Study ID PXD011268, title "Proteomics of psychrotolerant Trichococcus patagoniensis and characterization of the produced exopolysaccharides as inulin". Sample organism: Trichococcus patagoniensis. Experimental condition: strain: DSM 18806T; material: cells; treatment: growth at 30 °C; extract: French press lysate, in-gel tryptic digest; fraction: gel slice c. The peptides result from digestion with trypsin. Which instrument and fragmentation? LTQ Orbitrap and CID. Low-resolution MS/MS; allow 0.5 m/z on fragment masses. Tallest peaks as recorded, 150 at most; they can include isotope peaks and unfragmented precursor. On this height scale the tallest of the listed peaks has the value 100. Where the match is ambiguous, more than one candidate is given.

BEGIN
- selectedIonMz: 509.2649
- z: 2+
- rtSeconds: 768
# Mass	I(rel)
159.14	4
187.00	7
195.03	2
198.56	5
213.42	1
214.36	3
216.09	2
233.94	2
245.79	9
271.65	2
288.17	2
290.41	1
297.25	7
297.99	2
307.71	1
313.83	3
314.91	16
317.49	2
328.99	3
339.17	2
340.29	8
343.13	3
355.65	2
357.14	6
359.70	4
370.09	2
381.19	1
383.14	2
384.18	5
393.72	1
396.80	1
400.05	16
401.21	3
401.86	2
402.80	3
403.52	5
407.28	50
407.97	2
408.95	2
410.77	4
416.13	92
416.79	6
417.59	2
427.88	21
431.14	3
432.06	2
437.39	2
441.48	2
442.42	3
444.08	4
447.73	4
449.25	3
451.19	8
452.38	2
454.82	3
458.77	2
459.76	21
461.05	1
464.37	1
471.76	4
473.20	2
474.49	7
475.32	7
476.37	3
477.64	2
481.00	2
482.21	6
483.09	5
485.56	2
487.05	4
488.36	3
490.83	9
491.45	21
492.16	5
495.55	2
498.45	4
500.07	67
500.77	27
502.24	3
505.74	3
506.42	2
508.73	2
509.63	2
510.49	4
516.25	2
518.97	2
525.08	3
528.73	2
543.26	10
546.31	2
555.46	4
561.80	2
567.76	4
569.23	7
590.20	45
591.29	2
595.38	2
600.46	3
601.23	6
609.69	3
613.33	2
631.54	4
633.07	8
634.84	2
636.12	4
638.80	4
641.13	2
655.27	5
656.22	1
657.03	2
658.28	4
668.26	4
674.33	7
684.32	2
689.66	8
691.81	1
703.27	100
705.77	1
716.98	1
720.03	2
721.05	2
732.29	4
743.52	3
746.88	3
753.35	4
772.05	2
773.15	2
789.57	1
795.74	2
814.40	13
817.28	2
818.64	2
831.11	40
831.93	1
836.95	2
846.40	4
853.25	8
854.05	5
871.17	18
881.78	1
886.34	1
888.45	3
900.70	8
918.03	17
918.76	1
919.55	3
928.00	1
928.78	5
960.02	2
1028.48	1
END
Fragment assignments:
b2+: 187.00
y2+: 245.79
b3+: 314.91
a4+: 400.05
y7++: 416.13
b4+: 427.88
y8++: 459.76
parent-H2O++: 500.07
b5-H2O+: 525.08
b5+: 543.26
y5+: 590.20
y5+ 13C: 591.29
b6-NH3+: 641.13
y6+: 703.27
b7+: 772.05
y7+: 831.11
y7+ 13C: 831.93
b8-H2O+: 853.25
b8+: 871.17
y8+: 918.03
Peptide call: VSQIDDNVK
Probability: 0.99
Modifications: none; Elemental formula: C42H72N12O17; Calculated monoisotopic mass: 1016.5138 Da; Source protein: L-glyceraldehyde 3-phosphate reductase (C8U37_1211, A0A2T5ICM1); Residues: 300-308; Species: Trichococcus patagoniensis; Observed mass: 1016.515 Da; Stretches of unproven order: D6-N7